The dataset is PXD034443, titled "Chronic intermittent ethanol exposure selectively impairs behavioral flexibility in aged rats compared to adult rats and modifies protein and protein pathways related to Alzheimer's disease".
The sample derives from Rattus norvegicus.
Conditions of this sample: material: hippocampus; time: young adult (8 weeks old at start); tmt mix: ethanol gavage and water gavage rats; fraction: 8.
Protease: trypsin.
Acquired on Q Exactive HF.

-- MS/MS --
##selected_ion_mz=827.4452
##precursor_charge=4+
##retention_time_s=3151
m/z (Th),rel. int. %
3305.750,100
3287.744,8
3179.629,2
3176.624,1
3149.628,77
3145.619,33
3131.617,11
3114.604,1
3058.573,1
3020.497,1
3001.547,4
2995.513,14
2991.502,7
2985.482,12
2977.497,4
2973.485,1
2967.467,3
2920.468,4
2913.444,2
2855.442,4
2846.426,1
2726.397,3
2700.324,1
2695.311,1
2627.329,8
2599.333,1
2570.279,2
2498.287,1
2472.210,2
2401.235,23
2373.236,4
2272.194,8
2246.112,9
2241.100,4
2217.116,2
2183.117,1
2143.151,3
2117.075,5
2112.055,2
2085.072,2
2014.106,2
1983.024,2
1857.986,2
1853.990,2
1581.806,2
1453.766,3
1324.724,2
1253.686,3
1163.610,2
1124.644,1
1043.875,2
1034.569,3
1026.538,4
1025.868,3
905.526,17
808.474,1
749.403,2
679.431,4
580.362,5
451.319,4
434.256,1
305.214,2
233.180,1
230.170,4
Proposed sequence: [TMTpro]-EEK[TMTpro]EEAEEK[TMTpro]EEEPEVEK[TMTpro] [0.90]
Chemical formula: C118[13C]28H236N24[15N]8O52; Precursor error: +0.3 ppm; Bonds covered: 12 of 16; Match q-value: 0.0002; Protein match: Neurofilament medium polypeptide (Nefm, P12839); Protein positions: 486-502; Organism: Rattus norvegicus; Precursor neutral mass: 3305.752 Da
Peak identities: 305.214 [intact tag], 434.256 [b1+], 451.319 [y1+], 580.362 [y2+], 679.431 [y3+], 808.474 [y4+], 905.526 [y5+], 1034.569 [y6+], 1124.644 [b4+], 1163.610 [y7+], 1253.686 [b5+], 1324.724 [b6+], 1453.766 [b7+], 1853.990 [y10+], 1983.024 [y11+], 2183.117 [y13+]